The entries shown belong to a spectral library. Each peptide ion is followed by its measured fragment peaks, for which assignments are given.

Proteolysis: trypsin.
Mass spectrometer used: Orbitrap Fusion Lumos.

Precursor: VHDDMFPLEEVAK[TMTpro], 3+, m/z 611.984
451.320/100.0(y1+) 404.282/82.2 659.404/70.8 522.357/59.9(y2+) 745.296/58.4(b6+)
357.067/51.8 579.378/48.3 355.069/34.2 136.075/33.0 710.417/27.9
841.508/26.2 772.488/24.8 562.353/24.8 226.829/23.4 588.366/20.2
811.466/16.4 376.287/14.5 598.227/14.5(b5+) 859.522/14.5 621.425/14.0(y3+)
570.355/13.1 230.170/11.8 334.139/11.7 226.813/11.7 321.201/11.5
239.095/11.4 305.214/11.1(whole tag) 120.081/10.8(imm(F)) 717.299/10.5(a6+) 340.186/10.1(int. PLE)
430.263/10.0 955.433/9.5(b8+) 388.288/9.3 299.061/8.3 421.258/8.0
421.679/7.8(b7++) 469.230/7.8(int. PLEE) 301.059/7.6 1084.480/7.6(b9+) 1213.523/7.6(b10+)
Estimated confidence: 0.99

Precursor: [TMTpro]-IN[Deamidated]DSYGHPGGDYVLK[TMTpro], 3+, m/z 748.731
451.319/100.0(y1+) 564.403/82.2(y2+) 955.466/81.6(b6+) 226.814/59.4 1152.652/53.2(y8+)
226.830/52.7 110.071/40.2(imm(H)) 1092.529/39.4(b7+) 576.832/34.5(y8++) 418.297/33.2(b1+)
548.371/33.1 708.341/28.5 327.129/26.0(int. PGGD) 532.769/25.3 709.828/24.0(b11++)
663.472/23.8(y3+) 533.326/23.2(b2+) 743.859/22.9 647.413/20.8 1042.527/19.2
743.355/16.9 1055.604/16.8(y7+) 648.350/16.8(b3+) 490.192/16.8(int. PGGDY) 1045.032/16.6
552.773/16.6 1064.532/16.1(a7+) 230.169/14.6 409.739/14.4 589.261/14.3(int. PGGDYV)
898.448/13.1(b5+) 462.197/12.9 840.895/12.9(b13++) 634.807/11.8 1044.534/10.9
546.765/10.9(b7++) 826.533/9.9(y4+) 931.388/9.4 818.476/9.3 305.216/9.3(whole tag)
Estimated confidence: 0.99

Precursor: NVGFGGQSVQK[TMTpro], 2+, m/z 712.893
579.377/100.0(y2+) 451.320/74.8(y1+) 765.477/66.3(y4+) 499.298/57.9 214.118/47.4(b2+)
226.816/47.0 678.445/41.6(y3+) 1007.578/35.7(y7+) 186.123/29.9(a2+) 562.351/27.5(y2-NH3+)
489.336/23.7 936.493/22.7 271.139/22.3(b3+) 226.831/20.0 1270.698/18.6
1269.700/18.3 950.560/18.2(y6+) 376.252/16.3 1267.690/14.4 305.214/12.8(whole tag)
388.288/11.5 561.366/10.6(y2-H2O+) 745.294/10.1 876.507/10.1(y5-NH3+) 243.108/9.8(int. GGQ)
1211.681/9.7 373.186/8.4 1263.686/7.7 615.288/6.8 1155.783/6.7
614.319/6.3 893.538/6.3(y5+) 402.176/6.2 499.192/6.2 230.169/6.1
255.576/5.8 254.113/5.8(b3-NH3+) 990.555/5.8(y7-NH3+) 476.993/5.7 262.118/5.6(int. GFG)
Estimated confidence: 0.99